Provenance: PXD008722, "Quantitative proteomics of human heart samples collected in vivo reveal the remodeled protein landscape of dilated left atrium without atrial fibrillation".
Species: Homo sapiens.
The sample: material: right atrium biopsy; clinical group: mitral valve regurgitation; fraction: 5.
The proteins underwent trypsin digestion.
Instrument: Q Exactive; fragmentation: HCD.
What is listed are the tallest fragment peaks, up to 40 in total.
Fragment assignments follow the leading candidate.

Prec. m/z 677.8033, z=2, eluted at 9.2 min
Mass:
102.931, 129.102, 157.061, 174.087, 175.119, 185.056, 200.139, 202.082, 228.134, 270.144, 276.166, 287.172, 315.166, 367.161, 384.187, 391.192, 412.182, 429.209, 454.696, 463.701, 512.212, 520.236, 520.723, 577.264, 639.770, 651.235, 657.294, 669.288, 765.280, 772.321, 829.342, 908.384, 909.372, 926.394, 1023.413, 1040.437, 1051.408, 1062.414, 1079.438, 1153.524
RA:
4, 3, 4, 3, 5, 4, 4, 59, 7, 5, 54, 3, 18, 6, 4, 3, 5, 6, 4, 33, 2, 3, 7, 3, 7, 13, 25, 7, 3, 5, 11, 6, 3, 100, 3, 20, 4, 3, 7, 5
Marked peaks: y8 = 926.394, b2 = 202.082, y2 = 276.166, y8++ = 463.701, y5 = 657.294, y9 = 1040.437, b3 = 315.166, int PGDHED = 651.235, y7 = 829.342, parent-NH3++ = 669.288, int NL = 228.134, y9++ = 520.723, b10 = 1079.438, y8-H2O = 908.384, b4 = 429.209, y6 = 772.321, b4-NH3 = 412.182, y10 = 1153.524, y1 = 175.119, y8-H2O++ = 454.696, b2-NH3 = 185.056, int NL-CO = 200.139, y3 = 391.192, a2 = 174.087, y9-NH3 = 1023.413, a3 = 287.172, y8-NH3 = 909.372, y4 = 520.236, b10-NH3 = 1062.414, y10++ = 577.264, y9-NH3++ = 512.212
Putative peptide: SNLNPGDHEDTR (confidence 0.99)
Calculated monoisotopic mass: 1353.5909 Da; Precursor error: +0.8 ppm; Bond coverage: 10 of 11; Species: Homo sapiens; Measured neutral mass: 1353.592 Da; Residues whose order the peaks leave open: S1-N2